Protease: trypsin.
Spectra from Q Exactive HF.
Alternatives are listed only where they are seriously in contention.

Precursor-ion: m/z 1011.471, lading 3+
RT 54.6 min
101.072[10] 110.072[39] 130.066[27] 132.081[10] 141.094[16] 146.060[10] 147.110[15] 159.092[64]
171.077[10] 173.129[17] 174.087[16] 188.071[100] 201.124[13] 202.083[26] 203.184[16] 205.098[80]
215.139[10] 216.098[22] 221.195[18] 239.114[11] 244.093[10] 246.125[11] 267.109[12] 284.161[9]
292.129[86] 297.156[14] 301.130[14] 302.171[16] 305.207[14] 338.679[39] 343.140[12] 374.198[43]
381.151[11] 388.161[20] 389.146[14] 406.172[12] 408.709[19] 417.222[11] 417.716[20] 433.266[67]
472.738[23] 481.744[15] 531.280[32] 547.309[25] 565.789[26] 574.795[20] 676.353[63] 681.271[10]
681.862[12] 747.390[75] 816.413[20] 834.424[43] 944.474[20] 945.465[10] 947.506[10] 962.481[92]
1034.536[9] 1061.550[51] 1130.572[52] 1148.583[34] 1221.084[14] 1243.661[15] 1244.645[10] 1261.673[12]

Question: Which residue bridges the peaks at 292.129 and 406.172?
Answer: The interval measures 114.043 and matches asparagine (N), residue mass 114.043.

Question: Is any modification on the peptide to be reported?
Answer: Yes. To report: an iTRAQ 8-plex tag on the N-terminus.

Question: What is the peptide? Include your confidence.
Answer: [iTRAQ8plex]-QNEASQVSITSTDFFTHENWNSW
Confidence: 99%

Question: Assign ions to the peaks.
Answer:
101.07,imm. Q
110.07,imm. H
159.09,imm. W
173.13,internal SI-CO
174.09,internal NS-CO
201.12,internal SI
202.08,internal NS
205.10,y1
215.14,internal IT
216.10,internal SQ
239.11,internal TH
244.09,internal NE
267.11,internal HE
284.16,internal SIT-H2O
292.13,y2
301.13,internal NW
302.17,internal SIT
381.15,internal HEN
388.16,y3-H2O
389.15,y3-NH3
406.17,y3
433.27,b1
547.31,b2
676.35,b3
747.39,b4
816.41,b5-H2O
834.42,b5
944.47,b6-H2O
945.47,b6-NH3
962.48,b6
1061.55,b7
1130.57,b8-H2O
1148.58,b8
1221.08,b19²⁺
1243.66,b9-H2O
1244.65,b9-NH3
1261.67,b9

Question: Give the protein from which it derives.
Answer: Chymotrypsin BI (Q00871), residues 105 to 127 (other genes whose proteins hold it: 2).

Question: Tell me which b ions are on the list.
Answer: b1, b2, b3, b4, b5, b6, b7, b8, b9 and b19.

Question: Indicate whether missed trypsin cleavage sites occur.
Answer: Count: 0.

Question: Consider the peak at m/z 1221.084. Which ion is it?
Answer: Ion: b19²⁺. m/z: 1221.084. Corresponds to the first 19 residues (QNEASQVSITSTDFFTHEN), charge 2+.